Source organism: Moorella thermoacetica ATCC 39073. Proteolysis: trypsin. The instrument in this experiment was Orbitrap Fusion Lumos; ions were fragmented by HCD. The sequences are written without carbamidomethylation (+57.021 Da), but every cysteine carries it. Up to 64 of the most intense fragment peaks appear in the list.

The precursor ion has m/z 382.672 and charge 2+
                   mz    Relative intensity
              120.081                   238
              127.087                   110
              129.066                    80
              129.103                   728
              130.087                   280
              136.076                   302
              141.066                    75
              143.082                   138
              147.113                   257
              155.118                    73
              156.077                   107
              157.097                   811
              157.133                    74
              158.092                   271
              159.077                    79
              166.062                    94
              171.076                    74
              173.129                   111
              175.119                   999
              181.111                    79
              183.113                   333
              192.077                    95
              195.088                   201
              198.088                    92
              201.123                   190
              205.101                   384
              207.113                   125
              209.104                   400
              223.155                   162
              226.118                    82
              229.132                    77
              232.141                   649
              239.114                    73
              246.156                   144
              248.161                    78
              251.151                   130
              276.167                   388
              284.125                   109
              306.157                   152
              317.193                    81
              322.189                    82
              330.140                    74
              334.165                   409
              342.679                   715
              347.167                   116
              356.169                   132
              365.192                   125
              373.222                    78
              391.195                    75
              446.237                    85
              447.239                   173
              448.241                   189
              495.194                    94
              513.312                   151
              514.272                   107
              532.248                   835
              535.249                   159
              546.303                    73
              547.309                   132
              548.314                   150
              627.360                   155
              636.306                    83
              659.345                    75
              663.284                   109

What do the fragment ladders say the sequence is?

With m/z 382.672 and charge 2+, the precursor has a neutral mass of 763.329 Da.

The y-ion series, read from the C-terminus, with a start of 19.018 (water plus a proton):
y1 175.119: +156.101 = R
y2 232.141: +57.022 = G
y3 347.167: +115.026 = D
y5 532.248: +185.081 = a gap (could be A + N, or G + Q, in either order)
y6 663.284: +131.036 = M
Interval from the last y ion to the full peptide (MH+): 101.05 = T

Result: TM{185.081}DGR, incomplete where a mass is shown.

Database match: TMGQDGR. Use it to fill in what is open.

185.081 Da is GQ, whose residues add up to 185.080.
Its calculated mass is 763.328 Da, and the precursor gives 763.329.

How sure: 98%
Peak annotations: 175.119 = y1, 532.248 = y5, 232.141 = y2, 205.101 = a2, 158.092 = y1-NH3, 347.167 = y3, 663.284 = y6, 330.140 = y3-NH3